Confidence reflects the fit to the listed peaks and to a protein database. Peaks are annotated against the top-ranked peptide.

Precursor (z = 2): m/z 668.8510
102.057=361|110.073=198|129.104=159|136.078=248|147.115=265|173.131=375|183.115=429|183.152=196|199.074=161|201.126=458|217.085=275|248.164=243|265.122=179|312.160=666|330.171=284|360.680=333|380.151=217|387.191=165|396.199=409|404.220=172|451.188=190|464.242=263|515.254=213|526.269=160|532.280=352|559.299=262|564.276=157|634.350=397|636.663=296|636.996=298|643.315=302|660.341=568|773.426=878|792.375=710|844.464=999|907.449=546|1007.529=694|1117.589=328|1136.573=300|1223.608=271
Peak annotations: y1 = 147.115; y3 = 404.220; y4 = 532.280; y5 = 660.341; y6 = 773.426; y7 = 844.464; y8 = 1007.529; y9 = 1136.573; y10 = 1223.608; b2 = 201.126; b3 = 330.171; b5 = 564.276; y1-H2O = 129.104; y3-NH3 = 387.191; y4-NH3 = 515.254; y5-NH3 = 643.315; b2-H2O = 183.115; b3-H2O = 312.160; a2 = 173.131; internal SE-H2O = 199.074; internal SE = 217.085; internal SEY = 380.151; internal SEYA = 451.188; imm E = 102.057; imm Y = 136.078
Best hit: LSEYALQQQEK
Chance of being right: 99%
Other contenders: none
Modifications: none
Formula: C58H93N15O21
Theoretical neutral mass: 1335.6670 Da
Matched intensity: 66%
Bond coverage: 9 of 10
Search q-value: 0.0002
Taxon: Brochothrix thermosphacta
Neutral mass: 1335.687 Da
Order taken from the database: Q9-E10

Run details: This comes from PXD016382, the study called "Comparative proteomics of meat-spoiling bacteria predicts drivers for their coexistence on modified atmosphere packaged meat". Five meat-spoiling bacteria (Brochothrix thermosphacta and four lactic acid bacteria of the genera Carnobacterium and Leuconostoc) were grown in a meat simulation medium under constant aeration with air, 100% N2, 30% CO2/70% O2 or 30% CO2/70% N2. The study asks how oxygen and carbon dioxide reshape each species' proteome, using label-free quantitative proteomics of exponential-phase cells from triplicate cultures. Experimental condition: material: bacterial cells; medium: meat simulation medium; time: exponential growth phase. Digest: trypsin. Peptides were fragmented with HCD and the spectra were recorded on Q Exactive HF-X.